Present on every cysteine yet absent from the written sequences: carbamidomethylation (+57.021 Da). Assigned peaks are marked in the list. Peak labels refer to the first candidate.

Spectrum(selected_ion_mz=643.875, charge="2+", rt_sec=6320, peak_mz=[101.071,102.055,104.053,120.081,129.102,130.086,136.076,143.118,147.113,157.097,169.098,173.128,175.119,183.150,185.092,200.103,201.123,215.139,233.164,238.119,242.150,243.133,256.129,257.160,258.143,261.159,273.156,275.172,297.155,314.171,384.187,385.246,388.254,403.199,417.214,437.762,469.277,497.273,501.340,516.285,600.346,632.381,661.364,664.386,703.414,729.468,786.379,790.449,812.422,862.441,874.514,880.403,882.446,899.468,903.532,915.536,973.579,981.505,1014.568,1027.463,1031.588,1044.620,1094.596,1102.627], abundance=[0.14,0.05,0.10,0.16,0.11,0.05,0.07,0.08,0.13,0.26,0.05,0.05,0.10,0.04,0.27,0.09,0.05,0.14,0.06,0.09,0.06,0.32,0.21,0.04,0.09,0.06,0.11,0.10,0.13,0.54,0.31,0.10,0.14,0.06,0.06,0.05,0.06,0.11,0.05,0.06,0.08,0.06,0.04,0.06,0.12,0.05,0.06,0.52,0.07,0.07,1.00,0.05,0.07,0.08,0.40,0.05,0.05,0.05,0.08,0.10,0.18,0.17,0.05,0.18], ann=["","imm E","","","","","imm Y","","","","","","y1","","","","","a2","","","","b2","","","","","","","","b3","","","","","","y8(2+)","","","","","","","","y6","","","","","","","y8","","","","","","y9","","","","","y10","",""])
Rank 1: IEAVPLGLVGYR (confidence 90%)
Mods: none | Elemental formula: C60H99N15O16 | Theoretical neutral mass: 1285.7394 Da | Matched intensity: 30% | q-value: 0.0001 | Precursor neutral mass: 1285.735 Da | Stretches of unproven order: I1-E2, P5-L6, G7-Y11

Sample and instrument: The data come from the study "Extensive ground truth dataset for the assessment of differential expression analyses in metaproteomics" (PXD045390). The protease used was trypsin. The instrument in this experiment was Orbitrap Exploris 480; ions were fragmented by HCD.